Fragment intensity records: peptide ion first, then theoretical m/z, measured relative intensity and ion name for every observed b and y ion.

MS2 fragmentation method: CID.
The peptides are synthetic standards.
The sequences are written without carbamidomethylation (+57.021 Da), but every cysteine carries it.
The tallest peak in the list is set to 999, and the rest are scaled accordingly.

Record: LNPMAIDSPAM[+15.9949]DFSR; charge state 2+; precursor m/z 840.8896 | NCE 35
409.219 <20> [y3]
456.228 <10> [b4]
524.246 <20> [y4]
527.265 <60> [b5]
640.349 <100> [b6]
671.282 <10> [y5]
727.326 <999> [y13²⁺]
742.319 <10> [y6]
755.376 <60> [b7]
784.348 <20> [y14²⁺]
926.404 <210> [y8]
1041.431 <300> [y9]
1154.515 <150> [y10]
1225.552 <80> [y11]
1453.645 <20> [y13]

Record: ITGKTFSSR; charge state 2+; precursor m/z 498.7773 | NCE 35
175.119 <120> [y1]
215.139 <30> [b2]
272.160 <999> [b3]
349.183 <20> [y3]
363.201 <30> [y6²⁺]
391.711 <140> [y7²⁺]
400.255 <30> [b4]
411.721 <20> [b8²⁺]
442.235 <300> [y8²⁺]
597.299 <210> [y5]
648.372 <20> [b6]
725.394 <20> [y6]
735.404 <10> [b7]
782.416 <130> [y7]
822.436 <10> [b8]
883.463 <20> [y8]

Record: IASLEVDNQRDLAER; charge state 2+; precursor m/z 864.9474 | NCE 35
272.160 <20> [b3]
304.162 <30> [y2]
375.199 <70> [y3]
385.245 <30> [b4]
444.238 <10> [y7²⁺]
488.283 <789> [y4]
501.260 <999> [y8²⁺]
514.287 <120> [b5]
558.773 <50> [y9²⁺]
603.310 <190> [y5]
608.307 <350> [y10²⁺]
613.356 <40> [b6]
621.310 <10> [b11²⁺]
672.829 <40> [y11²⁺]
713.370 <20> [b13²⁺]
728.383 <130> [b7]
729.371 <110> [y12²⁺]
759.411 <20> [y6]
772.887 <90> [y13²⁺]
777.892 <10> [b14²⁺]
808.405 <60> [y14²⁺]
842.425 <60> [b8]
887.469 <20> [y7]
970.484 <20> [b9]
1001.512 <330> [y8]
1116.539 <30> [y9]
1126.585 <100> [b10]
1215.608 <10> [y10]
1241.612 <909> [b11]
1354.696 <60> [b12]
1425.733 <70> [b13]
1554.776 <320> [b14]

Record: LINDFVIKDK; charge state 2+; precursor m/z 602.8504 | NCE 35
227.175 <130> [b2]
262.140 <110> [y2]
341.218 <50> [b3]
375.231 <40> [y6²⁺]
390.235 <140> [y3]
432.745 <20> [y7²⁺]
456.245 <210> [b4]
472.284 <50> [b8²⁺]
489.766 <579> [y8²⁺]
503.319 <200> [y4]
529.798 <140> [b9²⁺]
546.308 <310> [y9²⁺]
702.382 <120> [b6]
749.456 <430> [y6]
815.466 <50> [b7]
864.483 <190> [y7]
943.561 <20> [b8]
978.525 <999> [y8]
1058.588 <190> [b9]
1091.609 <30> [y9]

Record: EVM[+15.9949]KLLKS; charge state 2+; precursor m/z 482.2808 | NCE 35
234.145 <666> [y2]
368.225 <666> [y6²⁺]
417.760 <666> [y7²⁺]
429.760 <999> [b7²⁺]
460.313 <666> [y4]
588.408 <333> [y5]
730.417 <666> [b6]
735.443 <666> [y6]

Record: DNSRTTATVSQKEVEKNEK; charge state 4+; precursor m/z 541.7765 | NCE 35
173.436 <30> [y4³⁺]
195.603 <10> [y3²⁺]
216.450 <10> [y5³⁺]
230.077 <40> [b2]
276.155 <10> [y2]
324.172 <30> [y5²⁺]
338.156 <20> [b6²⁺]
373.706 <100> [y6²⁺]
390.198 <40> [y3]
406.882 <210> [y10³⁺]
424.199 <50> [b8²⁺]
438.227 <40> [y7²⁺]
439.905 <200> [y11³⁺]
473.733 <430> [b9²⁺]
497.267 <200> [y13³⁺]
502.275 <70> [y8²⁺]
506.590 <60> [b14³⁺]
517.249 <50> [b10²⁺]
518.293 <250> [y4]
530.949 <90> [y14³⁺]
549.604 <10> [b15³⁺]
564.632 <10> [y15³⁺]
566.304 <70> [y9²⁺]
574.258 <50> [b5]
581.278 <20> [b11²⁺]
592.302 <60> [b16³⁺]
609.820 <999> [y10²⁺]
616.666 <60> [y16³⁺]
630.317 <50> [b17³⁺]
645.326 <30> [b12²⁺]
645.676 <969> [y17³⁺]
647.336 <100> [y5]
659.354 <420> [y11²⁺]
673.331 <130> [b18³⁺]
675.306 <130> [b6]
683.691 <40> [y18³⁺]
709.847 <529> [b13²⁺]
745.396 <330> [y13²⁺]
746.404 <310> [y6]
759.381 <30> [b14²⁺]
795.920 <40> [y14²⁺]
823.903 <20> [b15²⁺]
846.444 <30> [y15²⁺]
847.390 <120> [b8]
875.447 <40> [y7]
946.459 <30> [b9]
1003.542 <20> [y8]

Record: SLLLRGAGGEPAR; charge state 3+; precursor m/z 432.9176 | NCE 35
201.123 <120> [b2]
293.651 <10> [y6²⁺]
314.207 <40> [b3]
343.209 <60> [y3]
356.229 <20> [b7²⁺]
384.740 <20> [b8²⁺]
413.251 <10> [b9²⁺]
427.292 <30> [b4]
477.772 <60> [b10²⁺]
492.273 <200> [y10²⁺]
548.815 <999> [y11²⁺]
586.294 <30> [y6]

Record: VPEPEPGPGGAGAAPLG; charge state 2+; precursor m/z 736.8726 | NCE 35
286.176 <350> [y3]
326.171 <10> [b3]
357.213 <70> [y4]
485.272 <20> [y6]
552.266 <180> [b5]
556.309 <20> [y7]
613.330 <10> [y8]
670.352 <20> [y9]
706.341 <20> [b7]
860.415 <10> [b9]
917.436 <20> [b10]
921.479 <200> [y12]
988.473 <60> [b11]
1045.495 <20> [b12]
1116.532 <150> [b13]
1187.569 <999> [b14]

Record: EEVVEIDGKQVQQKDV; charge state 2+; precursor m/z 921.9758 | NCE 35
358.161 <90> [b3]
361.208 <70> [y3]
457.229 <80> [b4]
486.777 <40> [y8²⁺]
489.267 <90> [y4]
500.253 <20> [b9²⁺]
515.288 <10> [y9²⁺]
564.283 <10> [b10²⁺]
572.801 <20> [y10²⁺]
586.272 <110> [b5]
617.325 <80> [y5]
629.344 <30> [y11²⁺]
693.865 <110> [y12²⁺]
699.356 <120> [b6]
716.394 <110> [y6]
741.875 <50> [b13²⁺]
743.399 <210> [y13²⁺]
792.933 <210> [y14²⁺]
805.923 <70> [b14²⁺]
814.383 <210> [b7]
844.452 <90> [y7]
857.455 <70> [y15²⁺]
863.436 <999> [b15²⁺]
871.404 <20> [b8]
972.547 <50> [y8]
999.499 <50> [b9]
1029.569 <659> [y9]
1127.558 <140> [b10]
1144.596 <440> [y10]
1226.626 <270> [b11]
1257.680 <250> [y11]
1354.685 <210> [b12]
1386.722 <170> [y12]
1482.743 <150> [b13]
1485.791 <50> [y13]

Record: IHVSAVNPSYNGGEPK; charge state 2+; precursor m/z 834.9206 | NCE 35
244.166 <40> [y2]
251.150 <130> [b2]
350.219 <240> [b3]
373.208 <20> [y3]
430.230 <30> [y4]
437.251 <50> [b4]
487.251 <30> [y5]
508.288 <220> [b5]
531.746 <40> [y10²⁺]
591.799 <50> [b11²⁺]
601.294 <110> [y6]
607.356 <490> [b6]
648.820 <30> [b13²⁺]
660.315 <10> [y13²⁺]
709.849 <70> [y14²⁺]
713.341 <40> [b14²⁺]
721.399 <659> [b7]
761.868 <50> [b15²⁺]
764.357 <50> [y7]
778.379 <370> [y15²⁺]
818.452 <110> [b8]
851.389 <60> [y8]
905.484 <30> [b9]
948.442 <999> [y9]
1062.485 <959> [y10]
1068.547 <70> [b10]
1161.553 <430> [y11]
1182.590 <50> [b11]
1232.591 <210> [y12]
1239.612 <20> [b12]
1296.633 <30> [b13]
1319.623 <709> [y13]
1418.691 <739> [y14]
1425.676 <360> [b14]

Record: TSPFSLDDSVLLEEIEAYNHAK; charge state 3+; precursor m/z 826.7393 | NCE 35
764.904 <999> [y13²⁺]
865.933 <10> [y15²⁺]
923.447 <40> [y16²⁺]
979.989 <40> [y17²⁺]
1023.505 <70> [y18²⁺]
1097.039 <30> [y19²⁺]
1145.566 <90> [y20²⁺]